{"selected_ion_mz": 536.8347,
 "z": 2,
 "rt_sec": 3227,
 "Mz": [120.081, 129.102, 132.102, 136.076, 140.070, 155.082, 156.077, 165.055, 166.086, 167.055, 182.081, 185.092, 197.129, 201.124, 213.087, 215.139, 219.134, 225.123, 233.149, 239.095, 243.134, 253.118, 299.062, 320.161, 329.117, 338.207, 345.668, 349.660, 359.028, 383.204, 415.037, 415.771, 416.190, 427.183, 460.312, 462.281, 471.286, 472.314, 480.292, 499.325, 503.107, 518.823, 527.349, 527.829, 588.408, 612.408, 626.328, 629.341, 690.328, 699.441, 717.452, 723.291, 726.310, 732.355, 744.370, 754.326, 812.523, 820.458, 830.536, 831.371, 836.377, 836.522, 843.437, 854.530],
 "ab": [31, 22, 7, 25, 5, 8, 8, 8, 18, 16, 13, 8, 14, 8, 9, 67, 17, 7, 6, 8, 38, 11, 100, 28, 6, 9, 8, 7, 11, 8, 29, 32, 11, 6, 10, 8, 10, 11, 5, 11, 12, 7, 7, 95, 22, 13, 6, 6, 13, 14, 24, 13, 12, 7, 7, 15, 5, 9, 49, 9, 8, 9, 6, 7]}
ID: EIIEKLKSL
Certainty: 0.70
Also possible: EILEKKLSL (0.20)
Peak identities for the leading candidate: 132.102 (y1), 201.124 (y2-H2O), 215.139 (a2), 219.134 (y2), 225.123 (b2-H2O), 243.134 (b2), 338.207 (b3-H2O), 415.771 (y7^2+), 460.312 (y4), 462.281 (b8-H2O^2+), 471.286 (b8^2+), 472.314 (y8^2+), 499.325 (int EKLK), 527.829 (prec-H2O^2+), 588.408 (y5), 699.441 (y6-H2O), 717.452 (y6), 812.523 (y7-H2O), 830.536 (y7), 836.522 (b7-H2O), 854.530 (b7)
Probably mixed in: ETVDFVVQH, charge 2, m/z 537.27; its peaks: 156.077 (y1), 383.204 (y3), 629.341 (y5), 744.370 (y6), 843.437 (y7)

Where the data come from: The sample was sourced from Homo sapiens. The sample: extract: HLA-I bound peptides (immunoprecipitation). Digestion enzyme: none used. The instrument in this experiment was Orbitrap Fusion Lumos; ions were fragmented by HCD.